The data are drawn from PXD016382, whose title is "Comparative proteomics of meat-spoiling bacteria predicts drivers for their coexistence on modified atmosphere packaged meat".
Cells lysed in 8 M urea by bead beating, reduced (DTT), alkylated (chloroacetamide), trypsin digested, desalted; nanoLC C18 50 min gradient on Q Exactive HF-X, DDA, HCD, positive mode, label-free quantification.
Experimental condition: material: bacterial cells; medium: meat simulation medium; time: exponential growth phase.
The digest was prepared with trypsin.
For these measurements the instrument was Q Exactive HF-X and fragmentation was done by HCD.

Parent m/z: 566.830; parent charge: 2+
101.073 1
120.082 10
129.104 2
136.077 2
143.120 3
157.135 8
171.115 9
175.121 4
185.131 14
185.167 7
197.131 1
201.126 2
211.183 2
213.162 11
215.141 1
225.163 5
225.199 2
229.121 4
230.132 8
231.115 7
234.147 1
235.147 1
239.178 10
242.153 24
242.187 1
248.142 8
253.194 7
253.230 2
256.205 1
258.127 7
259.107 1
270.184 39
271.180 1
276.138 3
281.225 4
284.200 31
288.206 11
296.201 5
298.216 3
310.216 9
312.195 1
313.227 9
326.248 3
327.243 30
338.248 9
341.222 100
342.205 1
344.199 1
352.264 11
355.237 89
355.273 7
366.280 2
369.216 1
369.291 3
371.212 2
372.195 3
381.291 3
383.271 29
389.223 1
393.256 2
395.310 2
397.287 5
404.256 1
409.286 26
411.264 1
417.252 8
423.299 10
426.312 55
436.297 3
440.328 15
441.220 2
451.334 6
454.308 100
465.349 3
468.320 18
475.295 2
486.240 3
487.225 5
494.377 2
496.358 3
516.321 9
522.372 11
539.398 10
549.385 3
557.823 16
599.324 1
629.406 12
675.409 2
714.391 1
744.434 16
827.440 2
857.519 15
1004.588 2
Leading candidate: QFLDLVEIR - fairly high, 90%
Modified residues: none; Cleavages seen: 8 of 8; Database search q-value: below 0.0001; Residues whose order the peaks leave open: none
Peak labels:
557.82 → p-18^2+
744.43 → y6
857.52 → y7
629.41 → y5
288.21 → y2
120.08 → immonium F
516.32 → y4
248.14 → a2
417.25 → y3
258.13 → b2-18
487.23 → b4-17
175.12 → y1
486.24 → b4-18
372.20 → b3-17
276.14 → b2
827.44 → b7-18
1004.59 → y8
371.21 → b3-18
389.22 → b3
259.11 → b2-17
101.07 → a1
599.32 → b5-18
271.18 → y2-17